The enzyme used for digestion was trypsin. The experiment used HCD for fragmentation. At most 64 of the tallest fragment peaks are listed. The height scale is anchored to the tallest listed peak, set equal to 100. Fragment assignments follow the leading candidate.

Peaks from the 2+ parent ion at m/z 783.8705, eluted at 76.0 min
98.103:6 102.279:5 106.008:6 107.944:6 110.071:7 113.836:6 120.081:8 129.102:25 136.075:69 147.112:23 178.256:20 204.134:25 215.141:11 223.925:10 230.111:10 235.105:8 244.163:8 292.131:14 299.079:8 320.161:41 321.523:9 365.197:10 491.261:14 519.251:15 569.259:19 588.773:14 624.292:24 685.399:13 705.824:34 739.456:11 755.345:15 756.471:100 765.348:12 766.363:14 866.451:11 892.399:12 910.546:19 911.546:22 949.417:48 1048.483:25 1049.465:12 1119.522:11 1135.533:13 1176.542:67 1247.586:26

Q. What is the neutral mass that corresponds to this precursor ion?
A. Applying (m/z − 1.00728) × 2 yields 1565.726 Da.

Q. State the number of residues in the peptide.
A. 15 residues long.

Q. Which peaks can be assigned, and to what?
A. 110.071 H immonium, 129.102 a2, 136.075 Y immonium, 147.112 y1, 204.134 y2, 292.131 int. YAG, 320.161 b3, 491.261 a6, 519.251 b6, 569.259 y5, 588.773 y11^2, 624.292 y12^2, 705.824 y13^2, 755.345 y6, 892.399 y7, 949.417 y8, 1048.483 y9, 1119.522 y10, 1176.542 y11, 1247.586 y12

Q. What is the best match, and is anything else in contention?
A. GVYAGAVGHWSYDGK (0.99)